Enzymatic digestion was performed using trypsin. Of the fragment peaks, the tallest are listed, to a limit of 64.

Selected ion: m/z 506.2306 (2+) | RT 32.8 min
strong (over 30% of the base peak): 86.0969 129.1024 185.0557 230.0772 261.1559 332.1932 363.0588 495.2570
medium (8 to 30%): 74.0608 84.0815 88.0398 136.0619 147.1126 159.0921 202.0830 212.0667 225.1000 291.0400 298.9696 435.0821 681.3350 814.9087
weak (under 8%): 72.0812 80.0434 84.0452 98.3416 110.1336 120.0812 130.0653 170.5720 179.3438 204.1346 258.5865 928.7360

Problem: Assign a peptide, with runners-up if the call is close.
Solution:
* DNTWYAGGK, very high

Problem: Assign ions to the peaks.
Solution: 74.0608: imm T | 84.0815: imm K-NH3 | 88.0398: a1 | 129.1024: y1-H2O | 147.1126: y1 | 159.0921: imm W | 202.0830: a2 | 204.1346: y2 | 212.0667: b2-H2O | 230.0772: b2 | 261.1559: y3 | 332.1932: y4 | 495.2570: y5 | 681.3350: y6

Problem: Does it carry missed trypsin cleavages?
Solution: No.